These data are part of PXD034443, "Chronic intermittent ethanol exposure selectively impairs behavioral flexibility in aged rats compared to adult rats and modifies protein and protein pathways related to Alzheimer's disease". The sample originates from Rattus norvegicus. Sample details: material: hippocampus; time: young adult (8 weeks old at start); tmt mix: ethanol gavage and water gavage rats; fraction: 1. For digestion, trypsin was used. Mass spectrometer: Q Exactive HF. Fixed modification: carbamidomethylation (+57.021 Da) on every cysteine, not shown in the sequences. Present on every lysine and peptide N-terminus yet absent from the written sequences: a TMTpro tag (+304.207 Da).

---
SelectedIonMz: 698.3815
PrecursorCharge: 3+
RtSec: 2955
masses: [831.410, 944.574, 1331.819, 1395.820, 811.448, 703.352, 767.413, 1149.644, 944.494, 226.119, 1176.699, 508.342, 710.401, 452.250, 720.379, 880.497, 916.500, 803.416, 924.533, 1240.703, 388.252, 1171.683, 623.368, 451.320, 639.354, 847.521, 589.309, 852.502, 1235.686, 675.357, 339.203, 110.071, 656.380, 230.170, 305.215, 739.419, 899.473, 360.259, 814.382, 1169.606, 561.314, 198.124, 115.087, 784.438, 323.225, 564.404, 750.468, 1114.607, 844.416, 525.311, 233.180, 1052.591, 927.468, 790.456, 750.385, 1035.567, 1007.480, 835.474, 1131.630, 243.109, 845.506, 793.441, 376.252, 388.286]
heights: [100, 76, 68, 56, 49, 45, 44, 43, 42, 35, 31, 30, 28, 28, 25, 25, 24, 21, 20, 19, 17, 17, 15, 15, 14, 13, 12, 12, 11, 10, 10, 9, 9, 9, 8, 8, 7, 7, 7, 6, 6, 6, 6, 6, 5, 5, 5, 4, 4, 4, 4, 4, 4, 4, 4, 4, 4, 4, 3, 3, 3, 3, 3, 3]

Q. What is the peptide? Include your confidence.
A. M(ox)HNQIPQITSDGK (99%)

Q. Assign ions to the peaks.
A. immonium H (110.071), int(PQ-CO) (198.124), int(PQ) (226.119), int(NQ) (243.109), tag ion (305.215), int(QIP) (339.203), y1 (451.320), b1 (452.250), y2 (508.342), b2-CH4SO (525.311), a2 (561.314), b2 (589.309), y3 (623.368), b3-CH4SO (639.354), a3 (675.357), b3 (703.352), y4 (710.401), b4-CH4SO (767.413), y5-H2O (793.441), a4 (803.416), y5 (811.448), b4-NH3 (814.382), b4 (831.410), b5-CH4SO (880.497), a5 (916.500), y6 (924.533), b5-NH3 (927.468), b5 (944.494), y7-NH3 (1035.567), y7 (1052.591), y8-H2O (1131.630), y8 (1149.644), b7 (1169.606)